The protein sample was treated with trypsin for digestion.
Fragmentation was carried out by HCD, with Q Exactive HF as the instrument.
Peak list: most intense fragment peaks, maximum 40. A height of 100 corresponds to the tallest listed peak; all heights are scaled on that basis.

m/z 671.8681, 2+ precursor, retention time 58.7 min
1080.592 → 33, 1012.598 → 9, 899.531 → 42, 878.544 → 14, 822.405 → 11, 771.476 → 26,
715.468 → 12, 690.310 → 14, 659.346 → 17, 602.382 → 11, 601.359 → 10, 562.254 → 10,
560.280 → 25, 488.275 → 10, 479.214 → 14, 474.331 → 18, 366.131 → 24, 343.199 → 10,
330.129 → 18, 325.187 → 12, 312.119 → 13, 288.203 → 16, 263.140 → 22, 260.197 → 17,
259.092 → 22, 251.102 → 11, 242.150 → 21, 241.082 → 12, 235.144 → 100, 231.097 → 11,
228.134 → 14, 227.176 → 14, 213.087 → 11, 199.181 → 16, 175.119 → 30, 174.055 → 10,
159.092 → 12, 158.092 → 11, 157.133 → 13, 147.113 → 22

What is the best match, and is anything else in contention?
VYSDYLQTILK [0.99]

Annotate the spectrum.
147.113 = y1 | 235.144 = a2 | 260.197 = y2 | 263.140 = b2 | 325.187 = internal LQT-H2O | 343.199 = internal LQT | 366.131 = internal YSD | 474.331 = y4 | 479.214 = internal SDYL | 488.275 = y8-H2O²⁺ | 602.382 = y5 | 715.468 = y6 | 878.544 = y7 | 1080.592 = y9

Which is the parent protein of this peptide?
PC-esterase domain-containing protein 1B (PCED1B, Q96HM7), residues 97 to 107.

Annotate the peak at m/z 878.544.
Ion y7 is the peak at m/z 878.544: the last 7 residues (YLQTILK), charge 1+.

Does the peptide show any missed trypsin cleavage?
Missed cleavages: none.